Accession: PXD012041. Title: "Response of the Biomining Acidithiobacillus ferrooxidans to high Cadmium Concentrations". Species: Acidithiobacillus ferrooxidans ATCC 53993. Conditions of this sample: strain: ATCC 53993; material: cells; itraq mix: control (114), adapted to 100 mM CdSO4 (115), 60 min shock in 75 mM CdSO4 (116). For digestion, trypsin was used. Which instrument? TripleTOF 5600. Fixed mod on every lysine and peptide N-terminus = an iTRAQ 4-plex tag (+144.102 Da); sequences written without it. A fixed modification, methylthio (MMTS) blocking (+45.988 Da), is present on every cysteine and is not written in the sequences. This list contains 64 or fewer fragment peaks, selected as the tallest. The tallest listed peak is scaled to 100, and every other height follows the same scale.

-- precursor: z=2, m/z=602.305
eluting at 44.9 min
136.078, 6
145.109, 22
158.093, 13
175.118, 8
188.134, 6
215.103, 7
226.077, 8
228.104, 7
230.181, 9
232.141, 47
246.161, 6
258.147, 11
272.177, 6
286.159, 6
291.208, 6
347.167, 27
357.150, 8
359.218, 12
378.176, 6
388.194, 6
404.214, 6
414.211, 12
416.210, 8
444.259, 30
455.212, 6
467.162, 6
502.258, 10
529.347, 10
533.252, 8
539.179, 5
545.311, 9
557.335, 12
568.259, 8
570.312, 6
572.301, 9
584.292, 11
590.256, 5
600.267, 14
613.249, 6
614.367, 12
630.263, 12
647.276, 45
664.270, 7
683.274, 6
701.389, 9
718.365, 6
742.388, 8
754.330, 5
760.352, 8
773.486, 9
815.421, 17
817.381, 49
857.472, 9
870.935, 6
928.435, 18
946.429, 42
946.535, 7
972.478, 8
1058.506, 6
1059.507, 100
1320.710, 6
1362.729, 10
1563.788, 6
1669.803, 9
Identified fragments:
817.381 y8
232.141 y2
647.276 y6
946.429 y9
444.259 b3
347.167 y3
145.109 cleaved tag
158.093 y1-NH3
557.335 b4
614.367 b5
529.347 a4
972.478 b8
760.352 y7
175.118 y1
590.256 y5
Suggested sequence: LEGLGQDDGR
Match probability: 0.99
Other candidates: none
Molecular formula: C46[13C]3H82N15[15N]O19; Calculated monoisotopic mass: 1202.6013 Da; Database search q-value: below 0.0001; From protein: 5-methyltetrahydropteroyltriglutamate--homocysteine methyltransferase (metE, B5ELU7); Residues: 425-434; Organism: Acidithiobacillus ferrooxidans; Measured neutral mass: 1202.595 Da; Order not fixed by the main ion series: Q6-D7